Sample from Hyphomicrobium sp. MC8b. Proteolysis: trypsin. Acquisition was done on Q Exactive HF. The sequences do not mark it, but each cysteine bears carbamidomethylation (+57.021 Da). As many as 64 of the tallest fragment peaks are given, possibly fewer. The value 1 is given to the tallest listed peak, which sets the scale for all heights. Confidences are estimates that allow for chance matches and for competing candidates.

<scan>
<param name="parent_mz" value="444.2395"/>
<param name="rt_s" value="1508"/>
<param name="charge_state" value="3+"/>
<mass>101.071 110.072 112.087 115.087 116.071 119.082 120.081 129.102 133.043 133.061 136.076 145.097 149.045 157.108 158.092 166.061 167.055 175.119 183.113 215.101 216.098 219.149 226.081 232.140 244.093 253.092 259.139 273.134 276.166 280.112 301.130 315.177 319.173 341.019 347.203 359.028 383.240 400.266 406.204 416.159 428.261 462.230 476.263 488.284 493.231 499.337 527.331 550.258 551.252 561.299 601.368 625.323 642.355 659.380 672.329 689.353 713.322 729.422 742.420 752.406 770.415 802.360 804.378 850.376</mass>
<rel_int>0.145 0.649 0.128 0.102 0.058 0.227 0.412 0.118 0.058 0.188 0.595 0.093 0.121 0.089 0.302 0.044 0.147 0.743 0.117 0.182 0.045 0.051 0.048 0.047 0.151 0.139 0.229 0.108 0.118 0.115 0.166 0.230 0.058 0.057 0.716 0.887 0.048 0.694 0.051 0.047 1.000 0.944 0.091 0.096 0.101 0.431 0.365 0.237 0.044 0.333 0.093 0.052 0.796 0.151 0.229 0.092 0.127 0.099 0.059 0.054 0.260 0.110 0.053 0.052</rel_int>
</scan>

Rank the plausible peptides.
RTGIVDQVDATR (prob. 0.99)

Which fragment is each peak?
101.071  immonium Q
112.087  immonium R-NH3
157.108  y1-H2O
158.092  b3²⁺
175.119  y1
215.101  int(VD)
216.098  int(DQ-CO)
244.093  int(DQ)
259.139  y2-NH3
276.166  y2
315.177  b3
347.203  y3
400.266  a4
428.261  b4
462.230  y4
499.337  a5
527.331  b5
561.299  y5
642.355  b6
672.329  y6-NH3
689.353  y6
742.420  a7
752.406  b7-H2O
770.415  b7
804.378  y7

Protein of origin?
DNA-directed RNA polymerase subunit beta (rpoB, A0A1I7NCW8, Hyphomicrobium facile), residues 729 to 740.

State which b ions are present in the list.
b3, b4, b5, b6 and b7.

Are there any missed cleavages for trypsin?
1, located after R1.